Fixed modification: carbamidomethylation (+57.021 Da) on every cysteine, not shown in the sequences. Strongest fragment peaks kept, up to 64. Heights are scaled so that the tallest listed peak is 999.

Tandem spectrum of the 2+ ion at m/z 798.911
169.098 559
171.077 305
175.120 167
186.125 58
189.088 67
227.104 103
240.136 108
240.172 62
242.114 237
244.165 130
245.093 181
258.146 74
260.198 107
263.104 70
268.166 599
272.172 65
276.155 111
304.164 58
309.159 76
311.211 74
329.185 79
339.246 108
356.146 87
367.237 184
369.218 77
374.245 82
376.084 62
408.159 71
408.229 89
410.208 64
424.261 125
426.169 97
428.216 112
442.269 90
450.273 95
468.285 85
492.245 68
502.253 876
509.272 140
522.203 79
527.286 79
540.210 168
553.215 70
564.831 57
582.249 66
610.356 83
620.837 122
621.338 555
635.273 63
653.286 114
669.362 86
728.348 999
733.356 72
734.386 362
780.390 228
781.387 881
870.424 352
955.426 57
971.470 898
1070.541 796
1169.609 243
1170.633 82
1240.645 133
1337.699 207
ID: TSAPAVVTAAPEPEEK
Match probability: 99%
Calculated monoisotopic mass: 1595.8043 Da; Matched intensity: 59%; Bond coverage: 10 of 15; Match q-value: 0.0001
Peak identities: 728.348 -> y6, 971.470 -> y9, 502.253 -> y4, 1070.541 -> y10, 268.166 -> internal PAV, 169.098 -> internal AP, 870.424 -> y8, 171.077 -> b2-H2O, 1169.609 -> y11, 242.114 -> b3-H2O, 1337.699 -> y13, 367.237 -> internal PAVV, 509.272 -> b6-H2O, 1240.645 -> y12, 428.216 -> b5, 276.155 -> y2, 240.136 -> internal APA, 227.104 -> internal PE, 356.146 -> internal EPE, 468.285 -> internal PAVVT, 527.286 -> b6, 258.146 -> y2-H2O, 189.088 -> b2, 410.208 -> b5-H2O

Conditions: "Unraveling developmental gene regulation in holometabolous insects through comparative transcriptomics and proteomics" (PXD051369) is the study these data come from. Source organism: Bombyx mori. The sample: material: whole animal; time: pupa, day 3 post-pupation; stage: pupa. Protein digestion was performed with trypsin. Acquisition: HCD on Orbitrap Exploris 480.